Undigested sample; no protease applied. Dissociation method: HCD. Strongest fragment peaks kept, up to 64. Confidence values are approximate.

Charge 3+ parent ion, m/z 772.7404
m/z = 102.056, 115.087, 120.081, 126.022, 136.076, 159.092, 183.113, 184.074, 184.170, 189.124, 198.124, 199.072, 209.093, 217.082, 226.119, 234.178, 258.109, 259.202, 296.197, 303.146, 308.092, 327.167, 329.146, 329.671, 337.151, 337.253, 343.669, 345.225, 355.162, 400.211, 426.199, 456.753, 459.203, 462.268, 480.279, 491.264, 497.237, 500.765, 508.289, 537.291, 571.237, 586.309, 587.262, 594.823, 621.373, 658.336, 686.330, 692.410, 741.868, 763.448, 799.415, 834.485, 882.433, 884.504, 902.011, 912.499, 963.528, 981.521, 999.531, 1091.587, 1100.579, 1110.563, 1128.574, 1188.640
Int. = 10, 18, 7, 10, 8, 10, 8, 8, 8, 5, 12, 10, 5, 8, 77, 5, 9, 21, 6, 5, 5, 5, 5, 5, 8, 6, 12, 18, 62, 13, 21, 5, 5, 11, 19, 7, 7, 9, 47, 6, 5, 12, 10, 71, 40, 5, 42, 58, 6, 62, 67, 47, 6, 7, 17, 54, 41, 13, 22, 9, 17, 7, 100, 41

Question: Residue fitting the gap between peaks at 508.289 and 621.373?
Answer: A residue mass of 113.084, that of leucine or isoleucine (L/I), matches the observed gap of 113.084.

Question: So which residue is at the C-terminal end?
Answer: L/I, that is, leucine or isoleucine.

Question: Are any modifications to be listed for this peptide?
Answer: Affirmative: acetylation on the N-terminus.

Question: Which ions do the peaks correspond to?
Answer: 189.12 (y2 +GL), 345.23 (y3 +R), 508.29 (y4 +Y), 621.37 (y5 +L), 692.41 (y6 +A), 763.45 (y7 +A), 834.49 (y8 +A), 963.53 (y9 +E), 1091.59 (y10 +Q), 1188.64 (y11 +P), 594.82 (y11++), 459.20 (b3 +(ac)-MER), 587.26 (b4 +Q), 686.33 (b5 +V), 343.67 (b5++), 799.42 (b6 +L), 400.21 (b6++), 912.50 (b7 +L), 456.75 (b7++), 999.53 (b8 +S), 1128.57 (b9 +E), 741.87 (b12++ +PQE), 491.26 (y4-NH3), 537.29 (y10-H2O++), 586.31 (y11-NH3++), 981.52 (b8-H2O), 1110.56 (b9-H2O), 658.34 (a5), 884.50 (a7), 1100.58 (a9), 198.12 (int. PQ-CO), 199.07 (int. SE-H2O), 217.08 (int. SE), 226.12 (int. PQ), 258.11 (int. QE), 329.15 (int. QEA), 337.15 (int. EPQ-H2O), 355.16 (int. EPQ), 426.20 (int. PQEA), 497.24 (int. PQEAA), 102.06 (immonium E), 136.08 (immonium Y)

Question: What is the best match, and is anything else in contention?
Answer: (ac)-MERQVLLSEPQEAAALYRGL (prob. 0.99)

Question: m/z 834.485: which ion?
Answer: m/z 834.485 = y8; the last 8 residues (AAALYRGL), charge 1+.